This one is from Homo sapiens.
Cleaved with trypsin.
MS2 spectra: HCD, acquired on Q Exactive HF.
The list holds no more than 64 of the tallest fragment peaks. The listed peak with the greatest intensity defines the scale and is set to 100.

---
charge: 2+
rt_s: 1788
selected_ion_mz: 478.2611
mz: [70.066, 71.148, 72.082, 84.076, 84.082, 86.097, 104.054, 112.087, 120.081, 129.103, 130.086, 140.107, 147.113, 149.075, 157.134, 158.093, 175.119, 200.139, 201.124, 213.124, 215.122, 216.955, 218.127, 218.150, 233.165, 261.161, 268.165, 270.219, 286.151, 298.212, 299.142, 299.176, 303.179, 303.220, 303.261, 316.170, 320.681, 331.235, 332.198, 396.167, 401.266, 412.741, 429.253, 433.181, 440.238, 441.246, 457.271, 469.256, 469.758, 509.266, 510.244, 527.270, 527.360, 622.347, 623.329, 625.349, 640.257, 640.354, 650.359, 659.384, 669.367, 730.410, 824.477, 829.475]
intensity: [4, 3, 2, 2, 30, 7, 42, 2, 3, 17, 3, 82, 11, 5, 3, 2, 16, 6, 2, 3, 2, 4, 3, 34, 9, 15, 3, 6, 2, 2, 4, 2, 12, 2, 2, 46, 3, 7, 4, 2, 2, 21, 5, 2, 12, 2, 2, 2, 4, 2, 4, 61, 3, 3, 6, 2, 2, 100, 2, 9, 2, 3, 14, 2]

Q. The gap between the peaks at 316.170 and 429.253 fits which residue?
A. Observed difference: 113.083. Matching residue: leucine or isoleucine (L/I). Residue mass: 113.084.

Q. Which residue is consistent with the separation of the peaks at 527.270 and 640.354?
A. The residue matching the gap of 113.084 is leucine or isoleucine (L/I), residue mass 113.084.

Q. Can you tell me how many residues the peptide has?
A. 7 residues long.

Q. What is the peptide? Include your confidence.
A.
- MK[+56.0262]ISHQR (confidence 90%)

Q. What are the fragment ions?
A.
mz,ion
86.097,imm L/I
104.054,imm M
112.087,imm R-NH3
158.093,y1-NH3
175.119,y1
201.124,int IS
270.219,int K[+56.0262]I-CO
286.151,y2-NH3
298.212,int K[+56.0262]I
299.142,b2-NH3
303.179,y2
316.170,b2
320.681,y5^2+
412.741,y6^2+
429.253,b3
440.238,y3
469.256,p-H2O^2+
510.244,y4-NH3
527.270,y4
622.347,y5-H2O
623.329,y5-NH3
640.354,y5
824.477,y6